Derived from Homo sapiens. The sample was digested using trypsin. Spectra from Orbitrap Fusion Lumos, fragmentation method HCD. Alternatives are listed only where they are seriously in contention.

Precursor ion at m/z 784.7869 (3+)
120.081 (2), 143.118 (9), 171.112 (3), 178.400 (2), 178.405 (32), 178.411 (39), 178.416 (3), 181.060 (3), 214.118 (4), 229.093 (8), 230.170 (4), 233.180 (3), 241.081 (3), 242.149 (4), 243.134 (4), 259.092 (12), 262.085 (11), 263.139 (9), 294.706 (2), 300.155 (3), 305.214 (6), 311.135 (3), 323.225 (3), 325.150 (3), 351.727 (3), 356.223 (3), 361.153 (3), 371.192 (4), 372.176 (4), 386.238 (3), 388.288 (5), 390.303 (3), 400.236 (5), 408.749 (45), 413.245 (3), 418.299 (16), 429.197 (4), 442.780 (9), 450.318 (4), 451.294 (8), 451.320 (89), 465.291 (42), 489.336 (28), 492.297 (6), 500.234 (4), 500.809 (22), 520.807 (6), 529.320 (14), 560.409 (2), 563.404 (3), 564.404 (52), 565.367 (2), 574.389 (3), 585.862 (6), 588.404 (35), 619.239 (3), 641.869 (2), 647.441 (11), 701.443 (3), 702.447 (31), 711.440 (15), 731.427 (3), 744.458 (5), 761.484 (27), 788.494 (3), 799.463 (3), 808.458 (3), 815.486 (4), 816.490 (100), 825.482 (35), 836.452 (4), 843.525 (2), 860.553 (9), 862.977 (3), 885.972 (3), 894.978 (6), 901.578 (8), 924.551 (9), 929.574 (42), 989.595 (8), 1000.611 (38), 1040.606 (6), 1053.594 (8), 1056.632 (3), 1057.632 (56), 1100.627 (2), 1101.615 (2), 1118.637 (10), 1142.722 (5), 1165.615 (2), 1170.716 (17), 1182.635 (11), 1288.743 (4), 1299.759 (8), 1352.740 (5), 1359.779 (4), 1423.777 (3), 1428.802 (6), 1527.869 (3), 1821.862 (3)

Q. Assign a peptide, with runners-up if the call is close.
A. [TMTpro]-LAVNNIAGIEEVNM[Oxidation]IK[TMTpro] (very high)

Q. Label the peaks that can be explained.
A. y1 = 451.320, y2 = 564.404, y3 = 711.440, y3++ = 356.223, y4 = 825.482, y4++ = 413.245, y5 = 924.551, y6 = 1053.594, y7 = 1182.635, y9 = 1352.740, y10 = 1423.777, b1 = 418.299, b2 = 489.336, b3 = 588.404, b4 = 702.447, b5 = 816.490, b6 = 929.574, b7 = 1000.611, b8 = 1057.632, b9 = 1170.716, b10 = 1299.759, b11 = 1428.802, b12 = 1527.869, y3-CH4SO = 647.441, y4-CH4SO = 761.484, y4-NH3 = 808.458, y5-CH4SO = 860.553, y6-CH4SO = 989.595, y7-CH4SO = 1118.637, y7-NH3 = 1165.615, y9-CH4SO = 1288.743, y10-CH4SO = 1359.779, b5-NH3 = 799.463, b8-NH3 = 1040.606, a1 = 390.303, a3 = 560.409, a5 = 788.494, a6 = 901.578, a9 = 1142.722, internal AV-CO = 143.118, internal AV = 171.112, internal VN = 214.118, internal NN = 229.093, internal EE-H2O = 241.081, internal IAG = 242.149, internal IE = 243.134, internal EE = 259.092, internal NM[Oxidation] = 262.085, internal GIE = 300.155, internal VNM[Oxidation] = 361.153, internal AGIE = 371.192, internal IEE = 372.176, internal GIEE = 429.197, tag ion = 305.214

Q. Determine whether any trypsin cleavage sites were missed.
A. None.

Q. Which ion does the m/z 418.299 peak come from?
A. m/z 418.299 corresponds to b1, i.e. the first residue (L), charge 1+.